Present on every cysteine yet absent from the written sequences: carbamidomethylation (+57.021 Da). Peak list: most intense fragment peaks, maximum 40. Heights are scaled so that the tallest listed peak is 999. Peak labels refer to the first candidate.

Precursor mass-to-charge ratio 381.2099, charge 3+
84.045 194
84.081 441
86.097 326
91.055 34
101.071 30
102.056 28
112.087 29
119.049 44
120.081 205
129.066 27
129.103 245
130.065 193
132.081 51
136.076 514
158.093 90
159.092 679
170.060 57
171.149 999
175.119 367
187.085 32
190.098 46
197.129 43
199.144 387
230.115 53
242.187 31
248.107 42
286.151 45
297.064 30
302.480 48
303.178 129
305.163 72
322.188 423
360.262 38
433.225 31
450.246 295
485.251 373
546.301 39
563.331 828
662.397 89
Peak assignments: 84.045 (immonium Q-NH3) | 84.081 (immonium K-NH3) | 86.097 (immonium L/I) | 101.071 (immonium Q) | 112.087 (immonium R-NH3) | 120.081 (immonium F) | 136.076 (immonium Y) | 158.093 (y1-NH3) | 159.092 (immonium W) | 175.119 (y1) | 230.115 (TQ internal) | 242.187 (b2) | 305.163 (y2-NH3) | 322.188 (y2) | 485.251 (y3)
Interpretation: KLTQWYFR
P(correct): 0.98
Formula: C56H80N14O12; Calculated mass: 1140.6080 Da; Precursor error: -0.1 ppm; Backbone bonds with an ion: 4 of 7; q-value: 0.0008; Precursor neutral mass: 1140.608 Da; Order not shown by the fragments: K1-L2, T3-W5
Probably co-isolated: VVLFGAR/2 at m/z 381.24, with 199.144 (b2) | 303.178 (y3) | 450.246 (y4) | 563.331 (y5) | 662.397 (y6)

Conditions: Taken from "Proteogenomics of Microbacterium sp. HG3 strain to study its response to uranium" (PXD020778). The sample material stems from Microbacterium sp. Conditions of this sample: strain: HG3. The enzyme used for digestion was trypsin. The measurements were made on Q Exactive HF.